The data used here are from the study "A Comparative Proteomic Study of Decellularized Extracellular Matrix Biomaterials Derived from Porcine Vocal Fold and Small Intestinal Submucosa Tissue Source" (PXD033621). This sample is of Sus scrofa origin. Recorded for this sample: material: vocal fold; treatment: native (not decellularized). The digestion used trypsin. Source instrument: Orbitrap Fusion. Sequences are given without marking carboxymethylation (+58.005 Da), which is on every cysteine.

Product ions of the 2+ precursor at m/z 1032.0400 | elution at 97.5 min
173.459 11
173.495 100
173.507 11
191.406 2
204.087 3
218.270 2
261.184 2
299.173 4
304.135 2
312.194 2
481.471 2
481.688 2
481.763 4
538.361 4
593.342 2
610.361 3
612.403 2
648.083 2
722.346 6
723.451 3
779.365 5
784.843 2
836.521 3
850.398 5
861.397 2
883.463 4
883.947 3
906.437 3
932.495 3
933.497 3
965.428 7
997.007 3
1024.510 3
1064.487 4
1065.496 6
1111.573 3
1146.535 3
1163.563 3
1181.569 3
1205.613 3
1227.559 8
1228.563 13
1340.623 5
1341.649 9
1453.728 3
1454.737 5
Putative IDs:
- IGQPTLLLYVDAGPETM(+15.99)TK - 99%
Modifications: oxidation on M17
Formula: C92H151N21O30S
Error: -0.1 ppm
Bond coverage: 9 of 18
Ion assignments: {"y(6)": 722.346, "y(7)": 779.365, "y(8)": 850.398, "y(9)": 965.428, "y(10)": 1064.487, "y(11)": 1227.559, "y(12)": 1340.623, "y(13)": 1453.728, "b(3)": 299.173, "b(6)": 610.361, "b(7)": 723.451, "b(8)": 836.521, "y(11)-CH4SO": 1163.563, "y(13) isotope": 1454.737}